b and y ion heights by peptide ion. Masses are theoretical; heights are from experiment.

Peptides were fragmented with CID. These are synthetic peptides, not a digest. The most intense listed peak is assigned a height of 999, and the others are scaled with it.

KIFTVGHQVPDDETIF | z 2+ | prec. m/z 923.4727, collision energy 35
279.170 (int. 8) [y2+] 380.218 (int. 9) [y3+] 389.255 (int. 9) [b3+] 456.259 (int. 9) [b8++] 490.302 (int. 18) [b4+] 509.261 (int. 17) [y4+] 554.319 (int. 15) [b10++] 589.371 (int. 49) [b5+]
624.288 (int. 18) [y5+] 629.291 (int. 19) [y11++] 646.392 (int. 28) [b6+] 669.346 (int. 51) [b12++] 729.349 (int. 24) [y13++] 733.867 (int. 82) [b13++] 739.314 (int. 29) [y6+] 783.451 (int. 111) [b7+]
784.391 (int. 325) [b14++] 802.883 (int. 57) [y14++] 836.367 (int. 391) [y7+] 840.933 (int. 999) [b15++] 859.425 (int. 118) [y15++] 911.510 (int. 61) [b8+] 935.436 (int. 33) [y8+] 1010.578 (int. 596) [b9+]
1063.494 (int. 17) [y9+] 1107.631 (int. 22) [b10+] 1200.553 (int. 24) [y10+] 1222.658 (int. 53) [b11+] 1257.575 (int. 79) [y11+] 1337.685 (int. 67) [b12+] 1356.643 (int. 24) [y12+] 1457.691 (int. 7) [y13+]
1466.727 (int. 33) [b13+] 1567.775 (int. 14) [b14+] 1604.759 (int. 12) [y14+] 1680.859 (int. 1) [b15+] 1717.843 (int. 3) [y15+]

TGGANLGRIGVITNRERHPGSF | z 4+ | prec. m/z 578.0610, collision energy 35
166.086 (int. 13) [y1+] 216.098 (int. 140) [b3+] 253.118 (int. 21) [y2+] 277.137 (int. 11) [y7+++] 287.135 (int. 107) [b4+] 310.140 (int. 11) [y3+] 350.680 (int. 10) [y6++] 364.196 (int. 70) [b8++]
367.185 (int. 6) [y9+++] 400.867 (int. 50) [y10+++] 401.178 (int. 50) [b5+] 407.193 (int. 249) [y4+] 415.201 (int. 9) [y7++] 420.738 (int. 32) [b9++] 438.562 (int. 75) [y11+++] 449.249 (int. 74) [b10++]
471.585 (int. 51) [y12+++] 490.592 (int. 62) [y13+++] 493.252 (int. 13) [y8++] 494.283 (int. 30) [b15+++] 498.783 (int. 127) [b11++] 514.262 (int. 89) [b6+] 528.286 (int. 58) [y14+++] 537.297 (int. 166) [b16+++]
544.251 (int. 32) [y5+] 550.273 (int. 65) [y9++] 555.325 (int. 89) [b12++] 571.283 (int. 2) [b7+] 589.331 (int. 25) [b17+++] 599.327 (int. 875) [y16+++] 605.849 (int. 39) [b13++] 637.022 (int. 999) [y17+++]
657.339 (int. 256) [y11++] 662.870 (int. 44) [b14++] 686.375 (int. 65) [b20+++] 706.873 (int. 405) [y12++] 715.386 (int. 120) [b21+++] 727.385 (int. 67) [b8+] 735.384 (int. 655) [y13++] 740.921 (int. 77) [b15++]
791.926 (int. 226) [y14++] 805.442 (int. 37) [b16++] 829.395 (int. 8) [y7+] 840.469 (int. 5) [b9+] 883.493 (int. 11) [b17++] 897.490 (int. 19) [b10+] 898.487 (int. 20) [y16++] 955.029 (int. 2) [y17++]
985.496 (int. 1) [y8+] 996.559 (int. 10) [b11+] 1000.548 (int. 3) [b19++] 1047.569 (int. 1) [y19++] 1072.575 (int. 2) [b21++] 1099.539 (int. 1) [y9+]

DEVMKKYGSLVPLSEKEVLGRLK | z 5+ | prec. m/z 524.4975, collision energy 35
158.445 (int. 1) [y4+++] 196.139 (int. 1) [y5+++] 229.162 (int. 6) [y6+++] 237.163 (int. 2) [y4++] 244.463 (int. 3) [b6+++] 245.077 (int. 200) [b2+] 260.197 (int. 10) [y2+] 272.176 (int. 1) [y7+++]
293.705 (int. 15) [y5++] 302.144 (int. 1) [b5++] 314.875 (int. 11) [y8+++] 343.240 (int. 27) [y6++] 344.145 (int. 120) [b3+] 346.836 (int. 1) [b9+++] 357.889 (int. 8) [y9+++] 366.191 (int. 7) [b6++]
384.530 (int. 1) [b10+++] 386.900 (int. 36) [y10+++] 416.298 (int. 6) [y3+] 417.553 (int. 5) [b11+++] 424.594 (int. 3) [y11+++] 447.723 (int. 17) [b7++] 449.904 (int. 10) [b12+++] 471.808 (int. 52) [y8++]
473.319 (int. 154) [y4+] 475.186 (int. 40) [b4+] 476.234 (int. 129) [b8++] 487.599 (int. 13) [b13+++] 489.968 (int. 54) [y13+++] 516.609 (int. 8) [b14+++] 519.750 (int. 1) [b9++] 527.663 (int. 8) [y14+++]
536.330 (int. 16) [y9++] 556.673 (int. 12) [y15+++] 559.624 (int. 14) [b15+++] 576.292 (int. 75) [b10++] 579.846 (int. 315) [y10++] 586.404 (int. 73) [y5+] 603.281 (int. 20) [b5+] 625.826 (int. 210) [b11++]
630.035 (int. 18) [y17+++] 636.388 (int. 154) [y11++] 645.336 (int. 45) [b17+++] 672.733 (int. 36) [y18+++] 674.352 (int. 35) [b12++] 678.359 (int. 38) [b18+++] 684.914 (int. 999) [y12++] 685.472 (int. 999) [y6+]
715.432 (int. 33) [y19+++] 716.054 (int. 12) [b19+++] 730.895 (int. 66) [b13++] 731.376 (int. 66) [b6+] 734.448 (int. 43) [y13++] 759.112 (int. 17) [y20+++] 774.411 (int. 8) [b14++] 790.990 (int. 18) [y14++]
814.515 (int. 27) [y7+] 824.789 (int. 2) [b22+++] 834.506 (int. 5) [y15++] 838.932 (int. 22) [b15++] 863.017 (int. 8) [y16++] 894.439 (int. 6) [b7+] 902.979 (int. 5) [b16++] 942.609 (int. 5) [y8+]
944.549 (int. 5) [y17++] 951.460 (int. 2) [b8+] 1008.596 (int. 12) [y18++] 1038.492 (int. 2) [b9+] 1071.652 (int. 1) [y9+] 1072.644 (int. 1) [y19++] 1073.577 (int. 1) [b19++] 1151.577 (int. 1) [b10+]
1158.684 (int. 2) [y10+] 1187.698 (int. 1) [y21++] 1250.645 (int. 4) [b11+] 1368.821 (int. 1) [y12+]

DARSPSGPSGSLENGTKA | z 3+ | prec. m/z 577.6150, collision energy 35
172.090 (int. 4) [b3++] 187.071 (int. 59) [b2+] 218.150 (int. 73) [y2+] 264.132 (int. 7) [b5++] 307.648 (int. 22) [b6++] 319.198 (int. 17) [y3+] 336.159 (int. 32) [b7++] 343.172 (int. 54) [b3+]
366.698 (int. 32) [y7++] 376.219 (int. 114) [y4+] 384.685 (int. 79) [b8++] 410.214 (int. 51) [y8++] 428.201 (int. 147) [b9++] 430.204 (int. 81) [b4+] 438.725 (int. 61) [y9++] 456.712 (int. 130) [b10++]
482.241 (int. 93) [y10++] 490.262 (int. 234) [y5+] 500.228 (int. 343) [b11++] 527.257 (int. 109) [b5+] 530.767 (int. 278) [y11++] 556.770 (int. 708) [b12++] 559.278 (int. 714) [y12++] 614.289 (int. 177) [b6+]
619.305 (int. 341) [y6+] 621.291 (int. 269) [b13++] 651.320 (int. 74) [y14++] 671.311 (int. 330) [b7+] 678.313 (int. 175) [b14++] 694.836 (int. 129) [y15++] 706.824 (int. 76) [b15++] 732.389 (int. 179) [y7+]
757.348 (int. 999) [b16++] 768.363 (int. 19) [b8+] 772.887 (int. 117) [y16++] 808.405 (int. 41) [y17++] 819.421 (int. 105) [y8+] 821.395 (int. 296) [b17++] 855.396 (int. 54) [b9+] 876.442 (int. 150) [y9+]
912.417 (int. 42) [b10+] 963.474 (int. 61) [y10+] 999.449 (int. 25) [b11+] 1060.527 (int. 8) [y11+] 1112.533 (int. 14) [b12+] 1117.548 (int. 1) [y12+] 1204.580 (int. 3) [y13+] 1513.688 (int. 1) [b16+]

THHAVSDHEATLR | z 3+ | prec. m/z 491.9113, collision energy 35
175.119 (int. 25) [y1+] 195.129 (int. 106) [y3++] 239.114 (int. 319) [b2+] 273.643 (int. 4) [b5++] 288.203 (int. 7) [y2+] 317.159 (int. 3) [b6++] 363.698 (int. 157) [y6++] 374.672 (int. 17) [b7++]
376.173 (int. 65) [b3+] 389.251 (int. 36) [y3+] 421.212 (int. 36) [y7++] 443.202 (int. 81) [b8++] 447.210 (int. 208) [b4+] 460.288 (int. 161) [y4+] 464.728 (int. 85) [y8++] 507.723 (int. 61) [b9++]
514.262 (int. 219) [y9++] 543.242 (int. 22) [b10++] 546.278 (int. 27) [b5+] 549.781 (int. 205) [y10++] 589.330 (int. 117) [y5+] 593.765 (int. 14) [b11++] 618.310 (int. 999) [y11++] 633.310 (int. 14) [b6+]
650.307 (int. 32) [b12++] 686.839 (int. 10) [y12++] 726.389 (int. 47) [y6+] 748.337 (int. 46) [b7+] 841.416 (int. 8) [y7+] 885.396 (int. 2) [b8+] 928.448 (int. 54) [y8+] 1027.517 (int. 51) [y9+]
1098.554 (int. 7) [y10+] 1186.524 (int. 1) [b11+]

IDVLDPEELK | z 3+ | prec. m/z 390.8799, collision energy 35
147.113 (int. 21) [y1+] 195.123 (int. 7) [y3++] 229.118 (int. 79) [b2+] 259.645 (int. 73) [y4++] 308.171 (int. 24) [y5++] 328.187 (int. 999) [b3+] 365.685 (int. 14) [y6++] 422.227 (int. 4) [y7++]
441.271 (int. 7) [b4+] 518.282 (int. 154) [y4+] 529.274 (int. 237) [y9++] 556.298 (int. 8) [b5+] 615.335 (int. 26) [y5+] 653.350 (int. 35) [b6+] 782.393 (int. 1) [b7+] 843.446 (int. 1) [y7+]
911.436 (int. 1) [b8+]

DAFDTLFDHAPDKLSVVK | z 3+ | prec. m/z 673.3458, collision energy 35
246.181 (int. 4) [y2+] 273.186 (int. 1) [y5++] 334.140 (int. 47) [b3+] 337.234 (int. 9) [y6++] 345.250 (int. 5) [y3+] 432.282 (int. 23) [y4+] 443.274 (int. 58) [y8++] 449.167 (int. 39) [b4+]
478.792 (int. 50) [y9++] 545.366 (int. 42) [y5+] 547.322 (int. 76) [y10++] 550.214 (int. 52) [b5+] 567.249 (int. 18) [b10++] 604.835 (int. 46) [y11++] 615.775 (int. 32) [b11++] 663.298 (int. 43) [b6+]
673.288 (int. 1) [b12++] 673.461 (int. 1) [y6+] 678.370 (int. 50) [y12++] 734.912 (int. 250) [y13++] 737.336 (int. 24) [b13++] 785.435 (int. 518) [y14++] 788.488 (int. 51) [y7+] 793.878 (int. 21) [b14++]
810.367 (int. 18) [b7+] 837.394 (int. 16) [b15++] 842.949 (int. 958) [y15++] 885.540 (int. 91) [y8+] 886.928 (int. 51) [b16++] 916.483 (int. 999) [y16++] 925.394 (int. 16) [b8+] 936.462 (int. 82) [b17++]
952.002 (int. 8) [y17++] 956.578 (int. 39) [y9+] 1062.453 (int. 24) [b9+] 1093.636 (int. 24) [y10+] 1133.490 (int. 29) [b10+] 1230.543 (int. 3) [b11+] 1345.570 (int. 8) [b12+] 1473.664 (int. 1) [b13+]
1569.864 (int. 1) [y14+]